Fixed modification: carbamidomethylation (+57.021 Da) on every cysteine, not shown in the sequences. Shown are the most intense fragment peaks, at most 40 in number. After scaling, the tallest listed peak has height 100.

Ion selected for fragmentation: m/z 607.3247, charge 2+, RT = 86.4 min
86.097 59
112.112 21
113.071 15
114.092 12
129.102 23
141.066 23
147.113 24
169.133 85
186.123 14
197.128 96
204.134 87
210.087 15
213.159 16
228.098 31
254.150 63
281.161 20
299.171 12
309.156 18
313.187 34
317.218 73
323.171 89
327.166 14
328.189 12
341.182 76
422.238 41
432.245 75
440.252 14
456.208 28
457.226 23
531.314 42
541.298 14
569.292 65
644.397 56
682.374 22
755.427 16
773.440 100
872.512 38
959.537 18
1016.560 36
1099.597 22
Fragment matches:
ion	m/z
y1	147.113
y2	204.134
y4	432.245
y1-H2O	129.102
y2-H2O	186.123
a1	114.092
a2	213.159
a3	328.189
immonium L/I	86.097
Interpretation: [Acetyl]-VVDALGNAIDGK, speculative
Precursor neutral mass: 1212.635 Da

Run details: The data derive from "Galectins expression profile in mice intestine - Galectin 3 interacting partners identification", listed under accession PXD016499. Organism(s): Mus musculus. The sample: strain: C57BL/6; material: jejunum enterocytes. The protease here was trypsin. Fragmentation by HCD.